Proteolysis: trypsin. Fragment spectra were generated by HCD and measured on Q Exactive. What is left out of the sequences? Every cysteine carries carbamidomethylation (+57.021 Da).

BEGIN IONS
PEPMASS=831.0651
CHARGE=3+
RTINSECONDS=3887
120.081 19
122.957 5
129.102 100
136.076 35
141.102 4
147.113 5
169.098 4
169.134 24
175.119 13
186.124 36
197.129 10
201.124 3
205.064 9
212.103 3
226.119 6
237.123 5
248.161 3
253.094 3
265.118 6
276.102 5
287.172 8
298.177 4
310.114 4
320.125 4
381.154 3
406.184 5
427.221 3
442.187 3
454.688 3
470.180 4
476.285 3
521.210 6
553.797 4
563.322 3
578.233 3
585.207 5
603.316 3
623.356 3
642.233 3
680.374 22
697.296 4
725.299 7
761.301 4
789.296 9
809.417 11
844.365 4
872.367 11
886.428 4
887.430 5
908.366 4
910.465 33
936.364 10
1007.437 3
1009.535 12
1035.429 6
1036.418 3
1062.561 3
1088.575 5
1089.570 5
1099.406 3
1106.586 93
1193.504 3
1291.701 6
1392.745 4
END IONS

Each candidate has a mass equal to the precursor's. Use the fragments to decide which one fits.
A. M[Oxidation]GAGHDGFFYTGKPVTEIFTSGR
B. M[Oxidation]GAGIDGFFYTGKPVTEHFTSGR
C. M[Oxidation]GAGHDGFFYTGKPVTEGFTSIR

Option C. For the b and y ions, the match counts are 16 for A, 3 for B and 18 for C.

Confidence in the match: 99%
Assigned peaks:
y10: 1106.586
int GK: 186.124
Y immonium: 136.076
y8: 910.465
int PV-CO: 169.134
y6: 680.374
F immonium: 120.081
y1: 175.119
y9: 1009.535
b9-CH4SO: 872.367
y7: 809.417
b9: 936.364
int PV: 197.129
b2: 205.064
b8: 789.296
int TGK: 287.172
b8-CH4SO: 725.299
y12: 1291.701
int YT: 265.118
b6-CH4SO: 521.210
b10-CH4SO: 1035.429
b6: 585.207
int YT-CO: 237.123
b5-CH4SO: 406.184
b3: 276.102
y10-NH3: 1089.570
y10-H2O: 1088.575
y10 2+: 553.797
int PVT: 298.177
a8: 761.301
y13: 1392.745
int GHD: 310.114
b5: 470.180
int DGF: 320.125
y5: 623.356
b3-CH4SO: 212.103
a5: 442.187
int HD: 253.094
b7-CH4SO: 578.233
int AGHD: 381.154
int VT: 201.124
int PVTE: 427.221
b7: 642.233
b12-CH4SO: 1193.504
y4: 476.285